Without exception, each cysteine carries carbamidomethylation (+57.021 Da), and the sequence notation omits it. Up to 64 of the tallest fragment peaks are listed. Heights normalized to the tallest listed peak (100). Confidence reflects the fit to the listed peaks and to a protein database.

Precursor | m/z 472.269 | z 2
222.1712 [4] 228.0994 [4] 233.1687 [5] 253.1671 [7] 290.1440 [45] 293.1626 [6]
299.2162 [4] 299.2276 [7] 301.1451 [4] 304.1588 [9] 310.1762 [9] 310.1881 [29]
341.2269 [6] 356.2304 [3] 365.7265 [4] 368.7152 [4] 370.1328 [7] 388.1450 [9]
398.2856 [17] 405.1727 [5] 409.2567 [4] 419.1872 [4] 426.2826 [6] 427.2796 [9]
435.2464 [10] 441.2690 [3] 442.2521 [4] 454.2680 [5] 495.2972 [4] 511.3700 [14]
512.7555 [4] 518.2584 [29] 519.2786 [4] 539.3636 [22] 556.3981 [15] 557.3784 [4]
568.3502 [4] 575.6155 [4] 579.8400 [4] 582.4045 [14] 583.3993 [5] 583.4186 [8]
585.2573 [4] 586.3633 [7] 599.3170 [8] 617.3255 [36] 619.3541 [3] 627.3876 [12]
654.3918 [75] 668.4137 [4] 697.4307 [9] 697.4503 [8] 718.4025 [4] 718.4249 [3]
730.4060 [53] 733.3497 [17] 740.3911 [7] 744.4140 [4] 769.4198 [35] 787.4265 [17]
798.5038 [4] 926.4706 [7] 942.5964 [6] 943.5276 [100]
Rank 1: GRLVLDDR
Certainty: 99%
Modifications: none
Molecular formula: C39H70N14O13
Theoretical neutral mass: 942.5247 Da
Intensity explained: 64%
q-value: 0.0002
Organism: Escherichia coli
Measured neutral mass: 942.523 Da
Residues the ladder does not order: G1-R2
Identified fragments: 290.1440: y2, 405.1727: y3, 518.2584: y4, 617.3255: y5, 730.4060: y6, 426.2826: b4, 539.3636: b5, 654.3918: b6, 769.4198: b7, 388.1450: y3-NH3, 599.3170: y5-H2O, 435.2464: y7-NH3^2, 310.1881: b3-NH3, 409.2567: b4-NH3, 299.2162: a3, 398.2856: a4, 511.3700: a5, 943.5276: p, 441.2690: int. LVLD

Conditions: Organisms in this study: Saccharomyces cerevisiae and Escherichia coli str. K-12 substr. W3110. Sample details: extract: newly synthesised protein eluate (amino acid-blocked streptavidin beads). The digesting enzyme was trypsin. Acquisition was done on Bruker Daltonics timsTOF series.